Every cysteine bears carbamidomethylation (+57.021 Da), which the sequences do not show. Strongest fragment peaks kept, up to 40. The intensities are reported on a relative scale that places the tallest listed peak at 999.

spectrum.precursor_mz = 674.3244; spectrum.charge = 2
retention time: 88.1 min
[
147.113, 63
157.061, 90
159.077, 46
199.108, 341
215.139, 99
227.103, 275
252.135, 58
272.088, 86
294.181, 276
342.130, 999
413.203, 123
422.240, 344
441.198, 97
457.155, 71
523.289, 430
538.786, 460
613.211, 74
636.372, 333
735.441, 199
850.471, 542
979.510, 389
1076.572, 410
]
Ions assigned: {"y1": 147.113, "b2": 157.061, "int TG": 159.077, "int PE-CO": 199.108, "int IT": 215.139, "int PE": 227.103, "b3": 272.088, "y2": 294.181, "int DPE": 342.130, "y4": 422.240, "int PEDV": 441.198, "int DPED": 457.155, "y5": 523.289, "y10 2+": 538.786, "b6": 613.211, "y6": 636.372, "y7": 735.441, "y8": 850.471, "y9": 979.510, "y10": 1076.572}
Call: [Formyl]-GADPEDVITGAFK
Assignment confidence: fairly high
Modifications: formylation on the N-terminus
Formula: C59H90N14O22
Precursor mass error: -0.9 ppm
Bond coverage: 10 of 12
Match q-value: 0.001
Stretches of unproven order: G1-A2, G10-A11

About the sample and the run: The sample under study is from Mus musculus. The protease used was trypsin. Mass spectrometer: Q Exactive.